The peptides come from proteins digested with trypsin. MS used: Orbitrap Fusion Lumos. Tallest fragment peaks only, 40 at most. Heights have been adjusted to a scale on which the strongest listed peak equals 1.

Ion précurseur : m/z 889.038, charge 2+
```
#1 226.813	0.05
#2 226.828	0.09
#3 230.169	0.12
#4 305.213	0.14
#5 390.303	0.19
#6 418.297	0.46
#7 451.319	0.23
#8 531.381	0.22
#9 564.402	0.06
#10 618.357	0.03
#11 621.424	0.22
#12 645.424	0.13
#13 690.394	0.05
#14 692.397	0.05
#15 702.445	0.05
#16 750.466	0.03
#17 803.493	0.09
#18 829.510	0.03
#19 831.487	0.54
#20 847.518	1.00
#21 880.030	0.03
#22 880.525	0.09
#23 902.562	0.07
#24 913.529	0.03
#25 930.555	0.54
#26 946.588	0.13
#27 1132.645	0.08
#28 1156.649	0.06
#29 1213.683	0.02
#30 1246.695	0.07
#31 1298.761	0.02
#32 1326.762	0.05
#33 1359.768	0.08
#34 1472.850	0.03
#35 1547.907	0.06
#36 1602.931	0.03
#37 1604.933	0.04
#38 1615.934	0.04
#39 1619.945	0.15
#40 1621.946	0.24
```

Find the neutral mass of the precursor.
From (m/z − 1.00728) × 2 we get 1776.061 Da.

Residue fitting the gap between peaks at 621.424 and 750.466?
The gap comes to 129.042. The residue that fits is glutamate (E), residue mass 129.043.

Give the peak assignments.
451.319,y1 +K(tmtpro)
564.402,y2 +L
621.424,y3 +G
750.466,y4 +E
847.518,y5 +P
946.588,y6 +V
1132.645,y8 +GE
1246.695,y9 +N
1359.768,y10 +I
418.297,b1 +(tmtpro)-I
531.381,b2 +I
645.424,b3 +N
702.445,b4 +G
831.487,b5 +E
930.555,b6 +V
1156.649,b8 +PE
1326.762,b10 +GL
829.510,y5-H2O
913.529,b6-NH3
390.303,a1
803.493,a5
902.562,a6
1298.761,a10
880.030,precursor-H2O++
880.525,precursor-NH3++
305.213,intact tag

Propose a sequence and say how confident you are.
{"(tmtpro)-IINGEVPEGLK(tmtpro)": "very high, 99%"}